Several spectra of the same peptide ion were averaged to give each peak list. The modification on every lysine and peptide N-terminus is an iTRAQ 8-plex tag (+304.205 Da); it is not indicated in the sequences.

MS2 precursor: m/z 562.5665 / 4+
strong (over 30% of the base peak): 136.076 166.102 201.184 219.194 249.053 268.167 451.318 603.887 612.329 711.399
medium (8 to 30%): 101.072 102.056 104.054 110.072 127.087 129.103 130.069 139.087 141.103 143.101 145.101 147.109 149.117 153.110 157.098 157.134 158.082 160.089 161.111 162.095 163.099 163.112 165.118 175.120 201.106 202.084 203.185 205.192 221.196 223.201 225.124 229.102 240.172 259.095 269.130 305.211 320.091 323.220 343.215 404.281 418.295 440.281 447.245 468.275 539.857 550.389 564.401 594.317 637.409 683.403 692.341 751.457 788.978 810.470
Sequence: YSGVVNSGDTVLNSVK
Probability: 0.99
Mods: only the fixed ones; Chemical formula: C84[13C]14H163N25[15N]2O32; Calculated mass: 2246.2368 Da; Source protein: Elongation factor G (fusA, P0A6M8); Residues: 339-354; Organism: Escherichia coli; Residues whose order the peaks leave open: S2-G3, N6-L12
Marked peaks: 136.08 is imm. Y | 305.21 is tag ion | 440.28 is a1 | 451.32 is y1 | 468.28 is b1 | 550.39 is y2 | 594.32 is b3-H2O | 612.33 is b3 | 637.41 is y3 | 683.40 is a4 | 711.40 is b4 | 751.46 is y4 | 810.47 is b5

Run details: Taxonomy: Escherichia coli. Fragmented by HCD.